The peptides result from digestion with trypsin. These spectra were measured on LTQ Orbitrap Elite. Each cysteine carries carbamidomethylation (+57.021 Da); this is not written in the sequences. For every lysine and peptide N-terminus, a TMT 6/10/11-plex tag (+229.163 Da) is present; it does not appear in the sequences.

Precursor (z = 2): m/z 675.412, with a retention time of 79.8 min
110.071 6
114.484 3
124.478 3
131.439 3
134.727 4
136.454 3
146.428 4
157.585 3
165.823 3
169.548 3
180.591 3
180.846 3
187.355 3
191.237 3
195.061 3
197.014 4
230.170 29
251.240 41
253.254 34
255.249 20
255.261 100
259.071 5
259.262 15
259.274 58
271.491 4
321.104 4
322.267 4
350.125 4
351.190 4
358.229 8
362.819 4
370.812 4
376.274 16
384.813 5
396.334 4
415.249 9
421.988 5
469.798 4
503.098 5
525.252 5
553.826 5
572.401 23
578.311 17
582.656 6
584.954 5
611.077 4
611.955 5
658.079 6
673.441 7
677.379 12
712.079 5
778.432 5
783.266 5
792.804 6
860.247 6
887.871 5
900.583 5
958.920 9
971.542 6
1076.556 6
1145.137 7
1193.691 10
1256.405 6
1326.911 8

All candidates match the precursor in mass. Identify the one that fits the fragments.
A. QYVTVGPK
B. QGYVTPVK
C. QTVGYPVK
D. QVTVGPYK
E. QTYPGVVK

Candidate B: QGYVTPVK.

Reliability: confident, 99%
Peak annotations: intact tag = 230.170, y3 = 572.401, b3 = 578.311, y1 = 376.274, b4 = 677.379, b2 = 415.249, b1 = 358.229, y4 = 673.441, b5 = 778.432